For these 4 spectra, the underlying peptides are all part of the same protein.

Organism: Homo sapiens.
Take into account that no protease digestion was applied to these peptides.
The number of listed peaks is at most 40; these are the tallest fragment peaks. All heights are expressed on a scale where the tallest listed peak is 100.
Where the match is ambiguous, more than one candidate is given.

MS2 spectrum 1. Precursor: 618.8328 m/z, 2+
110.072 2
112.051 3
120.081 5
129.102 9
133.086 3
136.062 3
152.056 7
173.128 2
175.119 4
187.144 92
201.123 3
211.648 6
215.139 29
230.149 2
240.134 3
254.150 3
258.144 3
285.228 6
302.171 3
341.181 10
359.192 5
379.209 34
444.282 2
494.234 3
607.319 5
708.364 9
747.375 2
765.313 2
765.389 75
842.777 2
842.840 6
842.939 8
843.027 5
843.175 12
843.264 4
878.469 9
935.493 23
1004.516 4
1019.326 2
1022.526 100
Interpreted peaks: imm F at 120.081 | internal-LS-CO at 173.128 | y1 at 175.119 | a2 at 187.144 | internal-LS at 201.123 | b2 at 215.139 | internal-LSG-H2O at 240.134 | internal-LSG at 258.144 | b3 at 302.171 | b4-H2O at 341.181 | b4 at 359.192 | y3 at 379.209 | y4 at 494.234 | y5 at 607.319 | y6 at 708.364 | y7-H2O at 747.375 | y7 at 765.389 | y8 at 878.469 | y9 at 935.493 | y10-H2O at 1004.516 | y10 at 1022.526
Best match: TLSGIGTLDGFR (firm)

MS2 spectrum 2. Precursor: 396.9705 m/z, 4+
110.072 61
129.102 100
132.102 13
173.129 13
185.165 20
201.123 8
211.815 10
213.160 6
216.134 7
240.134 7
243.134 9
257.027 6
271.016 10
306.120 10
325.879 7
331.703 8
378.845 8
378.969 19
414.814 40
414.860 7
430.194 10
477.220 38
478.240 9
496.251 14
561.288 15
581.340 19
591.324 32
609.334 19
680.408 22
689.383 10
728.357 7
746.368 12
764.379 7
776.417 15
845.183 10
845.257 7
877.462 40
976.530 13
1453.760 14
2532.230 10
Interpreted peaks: imm H at 110.072 | y1 at 132.102 | y2-H2O at 243.134 | internal-GDKE at 430.194 | b4-H2O at 478.240 | b4 at 496.251 | y5 at 561.288 | a5 at 581.340 | b5-H2O at 591.324 | b5 at 609.334 | y6 at 689.383 | y7 at 776.417 | y8 at 877.462 | y9 at 976.530 | b13 at 1453.760
Best match: HTEKLVTSKGDKEL (firm)

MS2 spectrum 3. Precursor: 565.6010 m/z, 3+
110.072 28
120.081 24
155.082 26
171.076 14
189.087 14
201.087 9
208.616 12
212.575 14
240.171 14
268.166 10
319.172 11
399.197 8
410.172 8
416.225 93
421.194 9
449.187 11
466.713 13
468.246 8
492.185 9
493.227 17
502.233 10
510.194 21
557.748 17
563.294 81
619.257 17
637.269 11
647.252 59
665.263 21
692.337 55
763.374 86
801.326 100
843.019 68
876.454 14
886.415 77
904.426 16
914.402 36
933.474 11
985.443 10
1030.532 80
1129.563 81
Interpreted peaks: imm H at 110.072 | imm F at 120.081 | internal-PG at 155.082 | a2 at 189.087 | internal-AE at 201.087 | y4(2+) at 208.616 | internal-PGI at 268.166 | y3 at 319.172 | y4-NH3 at 399.197 | b8(2+) at 410.172 | y4 at 416.225 | internal-SSHH at 449.187 | b9(2+) at 466.713 | internal-PGIAE at 468.246 | b10-H2O(2+) at 493.227 | b10(2+) at 502.233 | b5-H2O at 510.194 | b11-H2O(2+) at 557.748 | y5 at 563.294 | a6 at 637.269 | b6-H2O at 647.252 | b6 at 665.263 | y6 at 692.337 | y7 at 763.374 | b8-H2O at 801.326 | y8 at 876.454 | y9 at 933.474 | b10-H2O at 985.443 | y10 at 1030.532
Best match: ESSSHHPGIAEFPSRG (firm)

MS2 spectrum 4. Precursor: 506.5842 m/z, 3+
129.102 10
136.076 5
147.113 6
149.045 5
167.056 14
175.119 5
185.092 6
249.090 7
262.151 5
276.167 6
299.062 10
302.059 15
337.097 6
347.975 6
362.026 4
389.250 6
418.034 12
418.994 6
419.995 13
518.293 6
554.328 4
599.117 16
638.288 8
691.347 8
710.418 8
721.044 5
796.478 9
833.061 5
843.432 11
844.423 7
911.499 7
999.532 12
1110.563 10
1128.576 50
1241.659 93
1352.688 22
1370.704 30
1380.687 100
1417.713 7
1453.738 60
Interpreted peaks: y1 at 175.119 | a2 at 249.090 | y2 at 276.167 | y3 at 389.250 | y4 at 518.293 | y8 at 843.432 | y9 at 999.532 | y10-H2O at 1110.563 | y10 at 1128.576 | y11 at 1241.659 | y12-H2O at 1352.688 | y12 at 1370.704
Best match: M(ox)ELERPGGNEITR (firm)

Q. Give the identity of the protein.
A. Fibrinogen alpha chain (FGA, P02671).

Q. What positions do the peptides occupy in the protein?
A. MELERPGGNEITR (259-271), HTEKLVTSKGDKEL (429-442), TLSGIGTLDGFR (499-510), ESSSHHPGIAEFPSRG (559-574).

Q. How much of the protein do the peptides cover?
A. The coverage comes to 55 of 866 residues, or 6%.